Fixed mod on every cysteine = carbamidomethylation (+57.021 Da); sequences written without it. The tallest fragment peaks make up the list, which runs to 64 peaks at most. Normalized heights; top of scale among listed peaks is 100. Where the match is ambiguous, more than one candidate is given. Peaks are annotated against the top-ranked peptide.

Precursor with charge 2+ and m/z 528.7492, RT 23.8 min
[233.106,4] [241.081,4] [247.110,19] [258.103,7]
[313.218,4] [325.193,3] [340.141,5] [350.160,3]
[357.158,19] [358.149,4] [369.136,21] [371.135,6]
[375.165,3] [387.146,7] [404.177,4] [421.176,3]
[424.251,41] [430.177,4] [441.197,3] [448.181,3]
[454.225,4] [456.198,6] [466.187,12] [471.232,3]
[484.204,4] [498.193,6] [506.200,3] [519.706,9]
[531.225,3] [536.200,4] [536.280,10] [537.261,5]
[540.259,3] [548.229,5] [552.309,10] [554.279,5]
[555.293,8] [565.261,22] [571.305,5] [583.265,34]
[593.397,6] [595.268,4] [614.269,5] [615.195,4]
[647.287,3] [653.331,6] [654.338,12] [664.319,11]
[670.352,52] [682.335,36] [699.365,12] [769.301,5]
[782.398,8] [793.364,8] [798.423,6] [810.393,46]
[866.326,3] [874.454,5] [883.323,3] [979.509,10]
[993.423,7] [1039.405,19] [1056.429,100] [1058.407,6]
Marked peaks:
* 247.110 = y2 +PM
* 375.165 = y3 +Q
* 670.352 = y6 +PVV
* 798.423 = y7 +Q
* 387.146 = b3 +EEQ
* 484.204 = b4 +P
* 583.265 = b5 +V
* 682.335 = b6 +V
* 810.393 = b7 +Q
* 357.158 = y3-H2O
* 358.149 = y3-NH3
* 653.331 = y6-NH3
* 241.081 = b2-H2O
* 369.136 = b3-H2O
* 466.187 = b4-H2O
* 565.261 = b5-H2O
* 664.319 = b6-H2O
* 793.364 = b7-NH3
* 654.338 = a6
* 782.398 = a7
* 424.251 = internal QPVV
* 454.225 = internal EQPV
Ranking:
1) EEQPVVQPM: 99%
Calculated mass: 1055.4957 Da | Explained intensity: 54% | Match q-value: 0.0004 | Taxon: Periconia digitata | Precursor neutral mass: 1055.484 Da | Peptide ends: one end was not made by the enzyme

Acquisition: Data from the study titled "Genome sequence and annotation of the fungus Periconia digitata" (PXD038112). Taxonomy: Periconia digitata. Sample conditions: strain: Y3 (CNCM I-4278); material: mycelium. Protein cleavage by trypsin. Spectrometer: timsTOF Pro.